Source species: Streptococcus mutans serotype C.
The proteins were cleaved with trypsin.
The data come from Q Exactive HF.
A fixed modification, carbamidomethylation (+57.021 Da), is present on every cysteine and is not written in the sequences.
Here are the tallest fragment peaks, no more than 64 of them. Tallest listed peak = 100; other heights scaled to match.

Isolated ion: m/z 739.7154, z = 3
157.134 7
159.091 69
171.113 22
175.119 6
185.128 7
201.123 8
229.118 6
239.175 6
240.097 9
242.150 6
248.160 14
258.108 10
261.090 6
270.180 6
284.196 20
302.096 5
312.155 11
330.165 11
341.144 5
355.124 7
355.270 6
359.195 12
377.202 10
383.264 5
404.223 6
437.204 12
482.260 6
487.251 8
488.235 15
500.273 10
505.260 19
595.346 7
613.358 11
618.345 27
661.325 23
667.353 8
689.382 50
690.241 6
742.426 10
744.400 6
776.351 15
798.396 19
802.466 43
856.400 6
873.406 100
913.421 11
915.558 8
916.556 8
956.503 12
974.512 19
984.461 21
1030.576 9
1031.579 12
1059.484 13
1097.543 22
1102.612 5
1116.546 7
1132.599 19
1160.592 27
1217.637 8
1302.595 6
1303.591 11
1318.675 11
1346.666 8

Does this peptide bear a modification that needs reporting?
Negative.

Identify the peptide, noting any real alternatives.
#1 AVLDTLMEQDADILAIQETK - 99%

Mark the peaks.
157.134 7 n/a
159.091 69 n/a
171.113 22 b2
175.119 6 n/a
185.128 7 n/a
201.123 8 n/a
229.118 6 n/a
239.175 6 n/a
240.097 9 n/a
242.150 6 n/a
248.160 14 y2
258.108 10 n/a
261.090 6 n/a
270.180 6 n/a
284.196 20 b3
302.096 5 DAD internal
312.155 11 LDT-18 internal
330.165 11 LDT internal
341.144 5 n/a
355.124 7 n/a
355.270 6 n/a
359.195 12 y3-18
377.202 10 y3
383.264 5 n/a
404.223 6 n/a
437.204 12 n/a
482.260 6 b5-18
487.251 8 y4-18
488.235 15 y4-17
500.273 10 b5
505.260 19 y4
595.346 7 b6-18
613.358 11 b6
618.345 27 y5
661.325 23 n/a
667.353 8 n/a
689.382 50 y6
690.241 6 n/a
742.426 10 n/a
744.400 6 b7
776.351 15 n/a
798.396 19 n/a
802.466 43 y7
856.400 6 n/a
873.406 100 n/a
913.421 11 n/a
915.558 8 y8
916.556 8 y8 iso1
956.503 12 n/a
974.512 19 n/a
984.461 21 b9-17
1030.576 9 y9
1031.579 12 y9 iso1
1059.484 13 n/a
1097.543 22 n/a
1102.612 5 n/a
1116.546 7 n/a
1132.599 19 n/a
1160.592 27 n/a
1217.637 8 n/a
1302.595 6 b12
1303.591 11 n/a
1318.675 11 n/a
1346.666 8 n/a
Likely also present: IGLVIADMPTFFR/2 at m/z 740.40, with y1 175.119, b4 383.264, y5 667.353, y6 798.396, y7 913.421, y9 1097.543